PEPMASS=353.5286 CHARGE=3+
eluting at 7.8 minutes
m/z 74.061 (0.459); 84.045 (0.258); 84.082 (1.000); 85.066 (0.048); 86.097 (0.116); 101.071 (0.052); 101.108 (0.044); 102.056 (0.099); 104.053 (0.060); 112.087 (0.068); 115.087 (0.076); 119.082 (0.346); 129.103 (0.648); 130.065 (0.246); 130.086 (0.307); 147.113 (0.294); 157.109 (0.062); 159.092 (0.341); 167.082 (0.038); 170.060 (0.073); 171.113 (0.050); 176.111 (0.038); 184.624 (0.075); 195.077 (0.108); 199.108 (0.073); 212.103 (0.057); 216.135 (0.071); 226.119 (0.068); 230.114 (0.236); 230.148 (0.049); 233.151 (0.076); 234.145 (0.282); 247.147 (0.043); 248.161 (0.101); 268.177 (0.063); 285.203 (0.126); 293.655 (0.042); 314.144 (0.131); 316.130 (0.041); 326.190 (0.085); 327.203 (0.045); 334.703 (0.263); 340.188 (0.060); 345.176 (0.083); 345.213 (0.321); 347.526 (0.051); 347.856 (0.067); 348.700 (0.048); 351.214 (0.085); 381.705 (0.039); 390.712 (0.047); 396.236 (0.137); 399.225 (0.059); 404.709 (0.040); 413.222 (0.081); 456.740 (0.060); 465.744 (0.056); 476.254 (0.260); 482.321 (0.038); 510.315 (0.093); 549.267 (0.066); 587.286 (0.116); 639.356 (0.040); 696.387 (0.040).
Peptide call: RKPQWESK (prob. 0.90)
Calculated monoisotopic mass: 1057.5669 Da | Intensity explained: 56% | Bond coverage: 5 of 7
Assignments: 74.061 [y1++]; 84.045 [immonium E-H2O]; 84.082 [immonium K-NH3]; 101.071 [immonium Q]; 101.108 [immonium K]; 102.056 [immonium E]; 112.087 [immonium R-NH3]; 129.103 [y1-H2O+]; 130.086 [y1-NH3+]; 147.113 [y1+]; 159.092 [immonium W]; 216.135 [y2-H2O+]; 234.145 [y2+]; 247.147 [b4-NH3++]; 268.177 [b2-NH3+]; 285.203 [b2+]; 340.188 [b5-NH3++]; 345.176 [y3-H2O+]; 347.526 [precursor-H2O+++]; 347.856 [precursor-NH3+++]; 348.700 [b5++]; 404.709 [b6-NH3++]; 413.222 [b6++]; 456.740 [b7++]; 482.321 [a4+]; 510.315 [b4+]; 549.267 [y4+]

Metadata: Digest: trypsin. Tandem mass spectra were obtained by HCD.